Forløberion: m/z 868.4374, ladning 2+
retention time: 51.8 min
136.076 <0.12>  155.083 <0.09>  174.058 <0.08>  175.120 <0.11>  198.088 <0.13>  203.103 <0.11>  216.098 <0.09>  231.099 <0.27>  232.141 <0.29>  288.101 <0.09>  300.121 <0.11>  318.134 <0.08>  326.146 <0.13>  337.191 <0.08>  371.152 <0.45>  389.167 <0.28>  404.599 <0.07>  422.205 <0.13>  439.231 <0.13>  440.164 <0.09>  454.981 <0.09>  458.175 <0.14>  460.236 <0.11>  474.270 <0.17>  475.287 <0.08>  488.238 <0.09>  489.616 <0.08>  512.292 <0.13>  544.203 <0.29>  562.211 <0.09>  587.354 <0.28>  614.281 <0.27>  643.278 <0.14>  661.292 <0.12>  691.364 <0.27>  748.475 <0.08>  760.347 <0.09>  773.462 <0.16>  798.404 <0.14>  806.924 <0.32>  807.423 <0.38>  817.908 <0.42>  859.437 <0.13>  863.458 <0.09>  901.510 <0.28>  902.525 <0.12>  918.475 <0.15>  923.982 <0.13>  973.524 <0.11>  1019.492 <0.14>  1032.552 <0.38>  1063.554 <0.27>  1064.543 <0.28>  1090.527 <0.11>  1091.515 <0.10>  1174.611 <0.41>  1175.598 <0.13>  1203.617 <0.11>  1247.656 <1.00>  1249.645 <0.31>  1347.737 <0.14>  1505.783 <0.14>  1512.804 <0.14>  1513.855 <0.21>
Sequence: TESAVSQMQSVIELGR as its M+1 isotope (0.90)
Intensity explained: 36%
Bonds covered: 11 of 15
Species: Homo sapiens
Identified fragments:
y11: 1247.656
b4-H2O: 371.152
y9: 1032.552
y2: 232.141
y8: 901.510
b4: 389.167
y5: 587.354
b2: 231.099
y4: 474.270
y7: 773.462
precursor-NH3++: 859.437
b3-H2O: 300.121
y1: 175.120
a2: 203.103
b5: 488.238
b3: 318.134

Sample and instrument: The sample originates from Homo sapiens. Proteins were cut into peptides with trypsin. The data were collected using HCD fragmentation.